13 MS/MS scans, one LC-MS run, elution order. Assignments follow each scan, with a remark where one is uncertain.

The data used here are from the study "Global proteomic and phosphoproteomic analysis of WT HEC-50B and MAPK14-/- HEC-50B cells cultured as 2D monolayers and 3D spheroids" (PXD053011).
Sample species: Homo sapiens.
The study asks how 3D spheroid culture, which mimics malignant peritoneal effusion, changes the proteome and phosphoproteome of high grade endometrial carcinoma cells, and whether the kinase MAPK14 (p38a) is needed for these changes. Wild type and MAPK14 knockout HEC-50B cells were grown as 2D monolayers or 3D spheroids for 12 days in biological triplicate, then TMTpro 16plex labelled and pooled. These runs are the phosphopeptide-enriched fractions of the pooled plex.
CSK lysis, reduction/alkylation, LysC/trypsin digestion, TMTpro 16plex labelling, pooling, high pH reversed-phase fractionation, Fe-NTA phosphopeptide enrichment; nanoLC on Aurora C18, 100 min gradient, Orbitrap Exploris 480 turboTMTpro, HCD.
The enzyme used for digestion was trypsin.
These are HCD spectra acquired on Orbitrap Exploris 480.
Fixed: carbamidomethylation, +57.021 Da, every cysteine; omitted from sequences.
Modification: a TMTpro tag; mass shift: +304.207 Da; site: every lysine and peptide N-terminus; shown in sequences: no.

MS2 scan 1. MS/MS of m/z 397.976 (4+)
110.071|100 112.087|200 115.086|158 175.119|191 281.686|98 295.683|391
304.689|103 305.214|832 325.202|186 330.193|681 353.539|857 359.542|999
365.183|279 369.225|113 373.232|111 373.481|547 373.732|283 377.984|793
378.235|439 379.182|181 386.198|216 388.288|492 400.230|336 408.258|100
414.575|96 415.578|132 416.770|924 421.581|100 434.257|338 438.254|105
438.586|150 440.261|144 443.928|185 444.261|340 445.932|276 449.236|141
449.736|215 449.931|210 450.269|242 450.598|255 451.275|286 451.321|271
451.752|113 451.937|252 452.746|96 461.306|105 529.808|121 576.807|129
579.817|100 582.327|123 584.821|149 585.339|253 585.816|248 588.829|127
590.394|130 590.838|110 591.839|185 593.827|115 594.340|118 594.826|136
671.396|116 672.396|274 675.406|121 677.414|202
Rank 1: ERS(ph)PQRK [90%]
Bonds covered: 4 of 6 | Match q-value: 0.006 | From protein: Cell division cycle and apoptosis regulator protein 1 (CCAR1, Q8IX12) | Species: Homo sapiens | Neutral mass: 1587.875 Da
Matched peaks:
m/z 416.770: y4²⁺
m/z 305.214: intact tag
m/z 330.193: b3-H3PO4²⁺
m/z 373.481: p-H3PO4⁴⁺
m/z 295.683: b2²⁺
m/z 434.257: b1
m/z 373.732: p-H3PO4⁴⁺ iso1
m/z 451.321: y1
m/z 112.087: imm(R-NH3)
m/z 379.182: b3²⁺
m/z 590.394: y2-NH3
m/z 408.258: y4-NH3²⁺

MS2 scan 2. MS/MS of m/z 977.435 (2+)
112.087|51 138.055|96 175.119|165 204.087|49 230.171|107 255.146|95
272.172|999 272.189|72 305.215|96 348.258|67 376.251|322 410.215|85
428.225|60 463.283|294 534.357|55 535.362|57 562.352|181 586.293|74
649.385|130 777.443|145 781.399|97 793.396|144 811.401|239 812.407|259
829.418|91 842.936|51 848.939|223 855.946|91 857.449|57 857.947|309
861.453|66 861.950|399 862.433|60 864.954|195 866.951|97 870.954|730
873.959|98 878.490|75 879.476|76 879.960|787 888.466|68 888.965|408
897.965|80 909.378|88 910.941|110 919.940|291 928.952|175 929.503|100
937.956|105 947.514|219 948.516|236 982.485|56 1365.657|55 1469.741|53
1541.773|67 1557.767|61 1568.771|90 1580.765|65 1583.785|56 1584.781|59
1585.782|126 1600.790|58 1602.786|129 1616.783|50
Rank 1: ASVSQTS(ph)PQSASS(ph)PR [90%] or ASVSQTS(ph)PQSAS(ph)SPR [5%]
The doubt is over which residue is modified.
Bonds covered: 9 of 14 | From protein: RB1-inducible coiled-coil protein 1 (RB1CC1, Q8TDY2) | Species: Homo sapiens | Neutral mass: 1952.855 Da
Matched peaks, assuming the first:
m/z 272.172: y2
m/z 376.251: b1
m/z 463.283: b2
m/z 811.401: y8-H3PO4
m/z 948.516: b7-H3PO4 iso1
m/z 947.514: b7-H3PO4
m/z 562.352: b3
m/z 175.119: y1
m/z 777.443: b5
m/z 649.385: b4
m/z 305.215: intact tag
m/z 255.146: y2-NH3
m/z 909.378: y8
m/z 878.490: b6
m/z 586.293: y6-H3PO4
m/z 348.258: a1
m/z 428.225: y4-H3PO4
m/z 534.357: a3
m/z 112.087: imm(R-NH3)

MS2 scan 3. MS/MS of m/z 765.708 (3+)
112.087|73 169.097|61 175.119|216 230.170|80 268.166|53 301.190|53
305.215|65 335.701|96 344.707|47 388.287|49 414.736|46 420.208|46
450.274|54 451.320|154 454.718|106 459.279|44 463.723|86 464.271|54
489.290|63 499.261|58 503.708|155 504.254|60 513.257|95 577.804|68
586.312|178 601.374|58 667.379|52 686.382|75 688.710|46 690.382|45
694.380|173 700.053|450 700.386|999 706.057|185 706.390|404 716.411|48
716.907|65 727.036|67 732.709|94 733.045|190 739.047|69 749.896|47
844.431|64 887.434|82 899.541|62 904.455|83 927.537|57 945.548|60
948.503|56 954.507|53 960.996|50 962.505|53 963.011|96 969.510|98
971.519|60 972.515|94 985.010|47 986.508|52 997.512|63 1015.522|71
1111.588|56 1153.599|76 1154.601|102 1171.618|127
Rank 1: HESLRPAAGQS(ph)RPPT(ph)AR [40%] or HES(ph)LRPAAGQS(ph)RPPTAR [15%] or HES(ph)LRPAAGQSRPPT(ph)AR [5%]
The doubt is over which residue is modified.
Neutral mass: 2294.102 Da
Matched peaks, assuming the first:
m/z 175.119: y1
m/z 733.045: p-H3PO4³⁺
m/z 112.087: imm(R-NH3)
m/z 305.215: intact tag
m/z 899.541: a5
m/z 927.537: b5
m/z 464.271: b5²⁺
m/z 667.379: b10-H2O²⁺

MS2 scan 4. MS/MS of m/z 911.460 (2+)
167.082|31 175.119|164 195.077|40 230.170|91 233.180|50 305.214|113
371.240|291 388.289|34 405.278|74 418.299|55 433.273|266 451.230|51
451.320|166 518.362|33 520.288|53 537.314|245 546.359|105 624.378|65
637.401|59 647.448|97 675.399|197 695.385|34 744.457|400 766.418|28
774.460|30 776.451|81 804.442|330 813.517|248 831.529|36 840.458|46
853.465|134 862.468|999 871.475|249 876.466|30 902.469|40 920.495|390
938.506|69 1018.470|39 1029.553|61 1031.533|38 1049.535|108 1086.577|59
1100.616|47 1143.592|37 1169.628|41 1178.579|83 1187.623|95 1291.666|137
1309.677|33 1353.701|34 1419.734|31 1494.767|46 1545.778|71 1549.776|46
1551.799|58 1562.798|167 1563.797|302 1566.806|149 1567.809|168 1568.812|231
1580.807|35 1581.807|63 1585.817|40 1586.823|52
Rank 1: QLEEPGAGTPS(ph)PVR [99%]
Bonds covered: 9 of 13 | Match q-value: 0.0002 | Neutral mass: 1820.905 Da
Matched peaks:
m/z 862.468: p-H3PO4²⁺
m/z 920.495: y10-H3PO4
m/z 804.442: b4
m/z 371.240: y3
m/z 433.273: b1
m/z 537.314: y5-H3PO4
m/z 675.399: b3
m/z 175.119: y1
m/z 1291.666: y13-H3PO4
m/z 305.214: intact tag
m/z 1049.535: y11-H3PO4
m/z 546.359: b2
m/z 1187.623: b9
m/z 1178.579: y12-H3PO4
m/z 776.451: a4
m/z 405.278: a1
m/z 1029.553: b7
m/z 1086.577: b8
m/z 1018.470: y10
m/z 1353.701: b11-H3PO4
m/z 695.385: y7-H3PO4
m/z 518.362: a2
m/z 766.418: y8-H3PO4

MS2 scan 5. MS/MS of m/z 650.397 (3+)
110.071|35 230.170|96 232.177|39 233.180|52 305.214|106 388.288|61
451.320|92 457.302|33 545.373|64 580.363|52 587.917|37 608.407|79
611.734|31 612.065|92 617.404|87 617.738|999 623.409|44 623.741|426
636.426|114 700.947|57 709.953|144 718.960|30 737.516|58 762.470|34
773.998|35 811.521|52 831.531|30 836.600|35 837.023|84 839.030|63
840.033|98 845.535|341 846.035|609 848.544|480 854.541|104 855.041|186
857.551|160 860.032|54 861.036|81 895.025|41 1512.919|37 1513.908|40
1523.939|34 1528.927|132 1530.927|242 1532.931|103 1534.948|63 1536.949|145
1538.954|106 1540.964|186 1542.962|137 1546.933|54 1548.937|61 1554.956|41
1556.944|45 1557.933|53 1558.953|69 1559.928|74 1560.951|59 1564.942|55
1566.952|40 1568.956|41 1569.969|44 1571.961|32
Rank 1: KVPRLS(ph)EK [99%]
Bonds covered: 4 of 7 | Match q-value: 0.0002 | From protein: Lamina-associated polypeptide 2, isoform alpha (TMPO, P42166) | Species: Homo sapiens | Neutral mass: 1948.169 Da
Matched peaks:
m/z 617.738: p-H3PO4³⁺
m/z 636.426: b6-H3PO4²⁺
m/z 305.214: intact tag
m/z 451.320: y1
m/z 545.373: b4²⁺
m/z 737.516: b1
m/z 700.947: b7-H3PO4²⁺
m/z 580.363: y2
m/z 762.470: y4-H3PO4

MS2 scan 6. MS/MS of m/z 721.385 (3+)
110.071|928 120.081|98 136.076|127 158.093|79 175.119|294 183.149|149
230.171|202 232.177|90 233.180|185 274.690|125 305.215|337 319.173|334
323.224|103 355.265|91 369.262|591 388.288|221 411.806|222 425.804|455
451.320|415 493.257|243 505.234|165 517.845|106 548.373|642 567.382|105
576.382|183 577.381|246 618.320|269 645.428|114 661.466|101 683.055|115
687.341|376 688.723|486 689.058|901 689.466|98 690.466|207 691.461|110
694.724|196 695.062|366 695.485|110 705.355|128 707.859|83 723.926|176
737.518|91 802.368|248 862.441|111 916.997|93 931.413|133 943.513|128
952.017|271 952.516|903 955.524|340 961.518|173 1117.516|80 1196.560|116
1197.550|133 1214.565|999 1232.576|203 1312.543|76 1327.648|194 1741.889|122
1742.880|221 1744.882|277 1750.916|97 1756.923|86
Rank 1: KIPSVEDS(ph)LGEGSR [99%]
Bonds covered: 8 of 13 | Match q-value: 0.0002 | From protein: 182 kDa tankyrase-1-binding protein (TNKS1BP1, Q9C0C2) | Species: Homo sapiens | Neutral mass: 2161.133 Da
Matched peaks:
m/z 1214.565: y12-H3PO4
m/z 689.058: p-H3PO4³⁺ iso1
m/z 369.262: b1²⁺
m/z 688.723: p-H3PO4³⁺
m/z 425.804: b2²⁺
m/z 687.341: y7-H3PO4
m/z 305.215: intact tag
m/z 319.173: y3
m/z 175.119: y1
m/z 618.320: y6
m/z 802.368: y8-H3PO4
m/z 1327.648: y13-H3PO4
m/z 723.926: b8-H3PO4²⁺
m/z 505.234: y5
m/z 931.413: y9-H3PO4
m/z 517.845: b4²⁺
m/z 567.382: b5²⁺
m/z 737.518: b1
m/z 1117.516: y11-H3PO4
m/z 158.093: y1-NH3
m/z 1312.543: y12

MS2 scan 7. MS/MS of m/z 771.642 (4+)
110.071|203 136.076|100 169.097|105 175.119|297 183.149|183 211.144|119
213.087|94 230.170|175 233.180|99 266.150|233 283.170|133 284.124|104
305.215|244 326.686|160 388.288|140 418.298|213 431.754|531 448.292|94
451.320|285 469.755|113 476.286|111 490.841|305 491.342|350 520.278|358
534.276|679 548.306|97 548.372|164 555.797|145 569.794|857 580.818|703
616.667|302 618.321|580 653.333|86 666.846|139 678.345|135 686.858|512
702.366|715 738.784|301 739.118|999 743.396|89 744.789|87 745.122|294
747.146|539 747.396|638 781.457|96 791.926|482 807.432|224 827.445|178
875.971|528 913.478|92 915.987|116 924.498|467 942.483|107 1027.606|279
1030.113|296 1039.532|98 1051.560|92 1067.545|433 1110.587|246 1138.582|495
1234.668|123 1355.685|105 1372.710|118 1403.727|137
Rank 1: RDFTNEAPPAPLPDASAS(ph)PLSPHRR [85%] or RDFTNEAPPAPLPDAS(ph)ASPLSPHRR [10%]
The doubt is over which residue is modified.
Bonds covered: 12 of 24 | From protein: Myosin phosphatase Rho-interacting protein (MPRIP, Q6WCQ1) | Species: Homo sapiens | Neutral mass: 3082.539 Da
Matched peaks, assuming the first:
m/z 569.794: b7²⁺
m/z 702.366: b10²⁺
m/z 580.818: y11-H3PO4²⁺
m/z 534.276: b6²⁺
m/z 747.396: p-H3PO4⁴⁺ iso1
m/z 618.321: b8²⁺
m/z 747.146: p-H3PO4⁴⁺
m/z 431.754: y7²⁺
m/z 875.971: y17-H3PO4²⁺
m/z 686.858: y13-H3PO4²⁺
m/z 1138.582: b7
m/z 791.926: y15-H3PO4²⁺
m/z 924.498: y18-H3PO4²⁺
m/z 1067.545: b6
m/z 175.119: y1
m/z 1110.587: a7
m/z 305.215: intact tag
m/z 266.150: int(APP)
m/z 807.432: b12²⁺
m/z 110.071: imm(H)
m/z 183.149: int(PL-CO)
m/z 827.445: y16-H3PO4²⁺
m/z 326.686: y5²⁺
m/z 666.846: b9²⁺
m/z 1403.727: b10
m/z 283.170: y4²⁺
m/z 211.144: int(PL)
m/z 1372.710: y13-H3PO4
m/z 469.755: b5²⁺
m/z 476.286: int(PPAPL)
m/z 169.097: int(AP)
m/z 284.124: int(PDA)
m/z 548.306: y4-NH3
m/z 213.087: int(PD)
m/z 913.478: b14²⁺
m/z 743.396: y14-H3PO4²⁺

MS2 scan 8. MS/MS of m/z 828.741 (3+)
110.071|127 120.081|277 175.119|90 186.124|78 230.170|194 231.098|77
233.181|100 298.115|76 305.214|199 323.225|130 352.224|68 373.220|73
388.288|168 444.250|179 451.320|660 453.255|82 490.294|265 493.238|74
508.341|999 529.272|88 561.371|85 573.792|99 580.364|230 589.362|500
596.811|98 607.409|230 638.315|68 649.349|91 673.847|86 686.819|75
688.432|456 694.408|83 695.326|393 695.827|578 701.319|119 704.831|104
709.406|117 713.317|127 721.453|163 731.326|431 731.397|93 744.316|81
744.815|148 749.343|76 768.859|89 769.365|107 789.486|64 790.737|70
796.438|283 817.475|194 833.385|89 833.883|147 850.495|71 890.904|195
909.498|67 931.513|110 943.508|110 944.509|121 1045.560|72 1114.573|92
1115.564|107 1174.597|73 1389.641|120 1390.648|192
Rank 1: GQVVENNSVT(ph)EFSEEK [65%] or GQVVENNS(ph)VTEFSEEK [30%]
The doubt is over which residue is modified.
From protein: Serine/threonine-protein kinase RIO2 (RIOK2, Q9BVS4) | Species: Homo sapiens | Neutral mass: 2483.201 Da
Matched peaks, assuming the first:
m/z 451.320: y1
m/z 589.362: b3
m/z 688.432: b4
m/z 796.438: y4
m/z 120.081: imm(F)
m/z 490.294: b2
m/z 580.364: y2
m/z 305.214: intact tag
m/z 817.475: b5
m/z 944.509: y5 iso1
m/z 709.406: y3
m/z 943.508: y5
m/z 931.513: b6
m/z 1115.564: b8-NH3
m/z 1114.573: b8-H2O
m/z 561.371: a3
m/z 1045.560: b7

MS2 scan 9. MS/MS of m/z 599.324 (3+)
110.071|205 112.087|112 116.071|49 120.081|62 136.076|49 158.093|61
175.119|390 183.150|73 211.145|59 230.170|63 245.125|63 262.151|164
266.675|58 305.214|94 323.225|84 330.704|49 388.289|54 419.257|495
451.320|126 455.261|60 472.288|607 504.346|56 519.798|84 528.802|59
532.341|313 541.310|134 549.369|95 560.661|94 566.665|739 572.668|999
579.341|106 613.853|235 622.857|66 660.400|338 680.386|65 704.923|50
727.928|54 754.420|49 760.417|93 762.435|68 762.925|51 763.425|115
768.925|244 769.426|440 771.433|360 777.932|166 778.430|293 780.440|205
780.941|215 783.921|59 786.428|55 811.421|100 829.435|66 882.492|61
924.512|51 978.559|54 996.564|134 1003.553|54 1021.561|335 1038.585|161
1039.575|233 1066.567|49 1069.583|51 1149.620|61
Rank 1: NLQPLMRS(ph)PISR [99%]
Bonds covered: 7 of 11 | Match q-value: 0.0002 | From protein: E3 ubiquitin-protein ligase RBBP6 (RBBP6, Q7Z6E9) | Species: Homo sapiens | Neutral mass: 1794.950 Da
Matched peaks:
m/z 566.665: p-H3PO4³⁺
m/z 472.288: y4
m/z 419.257: b1
m/z 175.119: y1
m/z 660.400: b3
m/z 532.341: b2
m/z 613.853: b8-H3PO4²⁺
m/z 262.151: y2
m/z 1038.585: y9-H3PO4
m/z 541.310: y5-H3PO4
m/z 112.087: imm(R-NH3)
m/z 579.341: b7²⁺
m/z 811.421: b11²⁺
m/z 305.214: intact tag
m/z 519.798: y9-H3PO4²⁺
m/z 183.150: int(PL-CO)
m/z 762.435: b11-H3PO4²⁺
m/z 245.125: y2-NH3
m/z 158.093: y1-NH3
m/z 455.261: y4-NH3
m/z 211.145: int(PL)
m/z 504.346: a2

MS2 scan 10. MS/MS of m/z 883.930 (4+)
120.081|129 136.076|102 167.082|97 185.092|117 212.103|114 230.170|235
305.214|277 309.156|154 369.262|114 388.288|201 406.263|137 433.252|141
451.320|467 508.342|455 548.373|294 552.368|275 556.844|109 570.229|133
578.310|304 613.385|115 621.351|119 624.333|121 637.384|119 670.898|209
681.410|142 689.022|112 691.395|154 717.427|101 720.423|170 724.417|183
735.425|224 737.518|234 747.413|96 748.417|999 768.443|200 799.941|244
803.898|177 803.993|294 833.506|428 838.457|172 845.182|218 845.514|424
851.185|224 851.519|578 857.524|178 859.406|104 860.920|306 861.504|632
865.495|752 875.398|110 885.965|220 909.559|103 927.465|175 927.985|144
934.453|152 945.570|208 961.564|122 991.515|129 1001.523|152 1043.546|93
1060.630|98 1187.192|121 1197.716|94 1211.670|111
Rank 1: KPFMLDEEGDT(ph)QTEETQPSETK [55%] or KPFMLDEEGDTQT(ph)EETQPSETK [15%] or KPFMLDEEGDTQTEET(ph)QPSETK [15%]
The doubt is over which residue is modified.
From protein: Eukaryotic translation initiation factor 2 subunit 2 (EIF2S2, P20042) | Species: Homo sapiens | Neutral mass: 3531.691 Da
Matched peaks, assuming the first:
m/z 865.495: y5
m/z 451.320: y1
m/z 305.214: intact tag
m/z 552.368: y2
m/z 799.941: b8²⁺
m/z 737.518: b1
m/z 735.425: b7²⁺
m/z 885.965: b10²⁺
m/z 670.898: b6²⁺
m/z 768.443: y4
m/z 681.410: y3
m/z 433.252: y5²⁺
m/z 991.515: b12-H3PO4²⁺
m/z 120.081: imm(F)
m/z 613.385: b5²⁺
m/z 369.262: b1²⁺
m/z 556.844: b4²⁺

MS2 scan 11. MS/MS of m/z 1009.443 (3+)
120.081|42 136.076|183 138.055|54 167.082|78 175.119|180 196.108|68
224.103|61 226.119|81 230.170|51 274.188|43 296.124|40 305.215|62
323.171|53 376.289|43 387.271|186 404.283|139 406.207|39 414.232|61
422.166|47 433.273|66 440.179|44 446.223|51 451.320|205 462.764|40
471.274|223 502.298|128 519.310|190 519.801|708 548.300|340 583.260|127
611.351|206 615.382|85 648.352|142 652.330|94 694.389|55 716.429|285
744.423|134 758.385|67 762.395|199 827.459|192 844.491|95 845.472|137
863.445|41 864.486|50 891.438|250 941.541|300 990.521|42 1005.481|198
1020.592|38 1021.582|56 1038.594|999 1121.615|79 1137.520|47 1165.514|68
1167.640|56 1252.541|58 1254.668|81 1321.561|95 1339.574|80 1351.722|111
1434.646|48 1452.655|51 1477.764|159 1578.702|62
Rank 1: QDPVTYIS(ph)ETDEEDDFM(ox)CK [60%] or QDPVTYISET(ph)DEEDDFM(ox)CK [30%]
The doubt is over which residue is modified.
From protein: Replication factor C subunit 1 (RFC1, P35251) | Species: Homo sapiens | Neutral mass: 3025.307 Da
Matched peaks, assuming the first:
m/z 548.300: b2
m/z 716.429: a4
m/z 611.351: y2
m/z 451.320: y1
m/z 827.459: b5-H2O
m/z 136.076: imm(Y)
m/z 845.472: b5
m/z 744.423: b4
m/z 1121.615: b7
m/z 758.385: y3
m/z 433.273: b1
m/z 305.215: intact tag
m/z 694.389: y3-CH4SO
m/z 990.521: b6-H2O
m/z 120.081: imm(F)

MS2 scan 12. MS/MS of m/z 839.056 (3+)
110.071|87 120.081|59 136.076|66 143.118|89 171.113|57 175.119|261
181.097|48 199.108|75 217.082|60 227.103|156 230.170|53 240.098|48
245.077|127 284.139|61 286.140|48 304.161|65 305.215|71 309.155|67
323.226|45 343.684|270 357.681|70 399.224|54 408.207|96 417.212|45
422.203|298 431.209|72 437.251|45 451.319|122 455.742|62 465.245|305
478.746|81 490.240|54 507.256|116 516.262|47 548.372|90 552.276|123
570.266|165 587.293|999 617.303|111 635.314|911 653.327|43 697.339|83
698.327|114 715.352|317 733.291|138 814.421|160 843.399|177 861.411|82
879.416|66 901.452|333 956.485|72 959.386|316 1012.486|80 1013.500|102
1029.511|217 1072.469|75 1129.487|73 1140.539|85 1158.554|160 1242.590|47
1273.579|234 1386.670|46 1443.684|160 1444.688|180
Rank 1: CST(ph)PELGLDEQSVQPWER [98%]
Bonds covered: 16 of 17 | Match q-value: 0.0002 | From protein: KAT8 regulatory NSL complex subunit 1 (KANSL1, Q7Z3B3) | Species: Homo sapiens | Neutral mass: 2514.146 Da
Matched peaks:
m/z 587.293: y4
m/z 635.314: b3-H3PO4
m/z 901.452: y7
m/z 715.352: y5
m/z 959.386: b5
m/z 465.245: b1
m/z 175.119: y1
m/z 1273.579: y10
m/z 1029.511: y8
m/z 1444.688: y12 iso1
m/z 570.266: y4-NH3
m/z 1158.554: y9
m/z 1443.684: y12
m/z 814.421: y6
m/z 227.103: int(PE)
m/z 733.291: b3
m/z 245.077: int(DE)
m/z 552.276: b2
m/z 698.327: y5-NH3
m/z 143.118: int(LG-CO)
m/z 1140.539: y9-H2O
m/z 697.339: y5-H2O
m/z 861.411: b5-H3PO4
m/z 1012.486: y8-NH3
m/z 1072.469: b6
m/z 199.108: int(PE-CO)
m/z 1129.487: b7
m/z 305.215: intact tag
m/z 304.161: y2
m/z 284.139: int(PW)
m/z 217.082: int(DE-CO)
m/z 171.113: int(LG)
m/z 490.240: y3
m/z 399.224: int(LGLD)
m/z 286.140: int(GLD)
m/z 1386.670: y11
m/z 437.251: a1

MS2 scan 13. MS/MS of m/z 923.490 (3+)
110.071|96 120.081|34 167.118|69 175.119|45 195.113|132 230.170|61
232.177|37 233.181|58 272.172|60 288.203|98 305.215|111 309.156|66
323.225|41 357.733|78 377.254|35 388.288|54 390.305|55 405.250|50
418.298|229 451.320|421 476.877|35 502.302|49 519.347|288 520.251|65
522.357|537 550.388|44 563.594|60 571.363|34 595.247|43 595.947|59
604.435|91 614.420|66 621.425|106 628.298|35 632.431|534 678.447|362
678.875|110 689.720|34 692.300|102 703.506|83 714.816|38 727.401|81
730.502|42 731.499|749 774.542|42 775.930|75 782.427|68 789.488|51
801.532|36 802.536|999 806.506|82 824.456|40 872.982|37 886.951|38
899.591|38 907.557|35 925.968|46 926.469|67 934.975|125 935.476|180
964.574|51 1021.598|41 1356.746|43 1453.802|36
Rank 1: LTLVAPPGGPNGDS(ph)SGGTQGVAK [60%] or LTLVAPPGGPNGDSS(ph)GGTQGVAK [40%]
The doubt is over which residue is modified.
From protein: Ubinuclein-1 (UBN1, Q9NPG3) | Species: Homo sapiens | Neutral mass: 2767.448 Da
Matched peaks, assuming the first:
m/z 802.536: b5
m/z 731.499: b4
m/z 522.357: y2
m/z 632.431: b3
m/z 451.320: y1
m/z 678.447: y4
m/z 519.347: b2
m/z 418.298: b1
m/z 935.476: y18-H3PO4²⁺ iso1
m/z 195.113: int(PP)
m/z 934.975: y18-H3PO4²⁺
m/z 305.215: intact tag
m/z 621.425: y3
m/z 604.435: a3
m/z 703.506: a4
m/z 806.506: y5
m/z 167.118: int(PP-CO)
m/z 309.156: int(PPGG)
m/z 614.420: b3-H2O
m/z 520.251: int(PPGGPN)
m/z 390.305: a1
m/z 964.574: y7
m/z 502.302: y8-H2O²⁺
m/z 774.542: a5
m/z 1021.598: y8
m/z 899.591: b6
m/z 907.557: y6